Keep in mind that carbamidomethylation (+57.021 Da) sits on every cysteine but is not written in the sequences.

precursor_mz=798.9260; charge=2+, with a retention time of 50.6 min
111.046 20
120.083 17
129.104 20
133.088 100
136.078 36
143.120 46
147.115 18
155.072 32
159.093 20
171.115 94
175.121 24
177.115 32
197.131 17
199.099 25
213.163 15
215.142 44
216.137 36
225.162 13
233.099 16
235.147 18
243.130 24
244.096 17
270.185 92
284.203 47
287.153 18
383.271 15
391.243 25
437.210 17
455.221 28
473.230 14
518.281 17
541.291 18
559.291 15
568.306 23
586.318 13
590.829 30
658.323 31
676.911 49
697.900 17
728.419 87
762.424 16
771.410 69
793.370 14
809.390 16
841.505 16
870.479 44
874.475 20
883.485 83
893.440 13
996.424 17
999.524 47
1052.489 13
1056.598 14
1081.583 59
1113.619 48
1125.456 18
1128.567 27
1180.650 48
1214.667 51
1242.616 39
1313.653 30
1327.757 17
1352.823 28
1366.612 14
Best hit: AVLANEEVIN(-nh3)GLSER (leaning)
Neutral mass: 1595.837 Da
Marked peaks:
143.120 a2
171.115 b2
175.121 y1
284.203 b3
658.323 y6
771.410 y7
870.479 y8
999.524 y9
1128.567 y10
1242.616 y11
1313.653 y12

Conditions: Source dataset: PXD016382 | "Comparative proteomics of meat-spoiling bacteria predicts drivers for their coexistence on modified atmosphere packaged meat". Experimental condition: material: bacterial cells; medium: meat simulation medium; time: exponential growth phase. Protease for the digest: trypsin. The measurements used Q Exactive HF-X as the mass spectrometer and HCD for fragmentation.